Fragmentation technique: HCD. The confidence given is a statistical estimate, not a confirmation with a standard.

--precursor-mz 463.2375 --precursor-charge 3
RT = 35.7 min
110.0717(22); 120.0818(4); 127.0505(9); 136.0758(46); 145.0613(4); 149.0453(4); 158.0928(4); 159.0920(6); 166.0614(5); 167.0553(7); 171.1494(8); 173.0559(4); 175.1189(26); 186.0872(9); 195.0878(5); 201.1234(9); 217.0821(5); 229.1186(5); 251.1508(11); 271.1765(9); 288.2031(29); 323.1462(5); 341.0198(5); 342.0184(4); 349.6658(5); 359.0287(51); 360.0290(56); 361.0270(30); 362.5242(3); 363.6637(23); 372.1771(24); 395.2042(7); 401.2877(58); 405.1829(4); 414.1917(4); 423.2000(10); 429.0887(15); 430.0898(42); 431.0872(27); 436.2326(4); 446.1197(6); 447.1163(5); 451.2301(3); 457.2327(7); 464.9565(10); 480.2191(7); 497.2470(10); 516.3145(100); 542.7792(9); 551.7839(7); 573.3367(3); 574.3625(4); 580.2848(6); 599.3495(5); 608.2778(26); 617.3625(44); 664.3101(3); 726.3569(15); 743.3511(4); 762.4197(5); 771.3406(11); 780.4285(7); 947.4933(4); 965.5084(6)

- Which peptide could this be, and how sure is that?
  GDIHGQYTDLLR
Match confidence: confident

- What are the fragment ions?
  imm H: 110.0717
imm Y: 136.0758
a2: 145.0613
y1-17: 158.0928
b2: 173.0559
y1: 175.1189
int GQ: 186.0872
int HG: 195.0878
int DI-28: 201.1234
int TD: 217.0821
int DI: 229.1186
int IH: 251.1508
y2-17: 271.1765
y2: 288.2031
int HGQ: 323.1462
a4: 395.2042
y3: 401.2877
b4-18: 405.1829
b4: 423.2000
int IHGQ: 436.2326
parent-18^3: 457.2327
b5: 480.2191
y4: 516.3145
y9-18^2: 542.7792
y9^2: 551.7839
a6: 580.2848
y5-18: 599.3495
b6: 608.2778
y5: 617.3625
a7: 743.3511
y6-18: 762.4197
b7: 771.3406
y6: 780.4285
y8-18: 947.4933
y8: 965.5084

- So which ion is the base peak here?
  At m/z 516.3145: y4, corresponding to the last 4 residues (DLLR), charge 1+.

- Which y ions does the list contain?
  y1, y2, y3, y4, y5, y6, y8 and y9.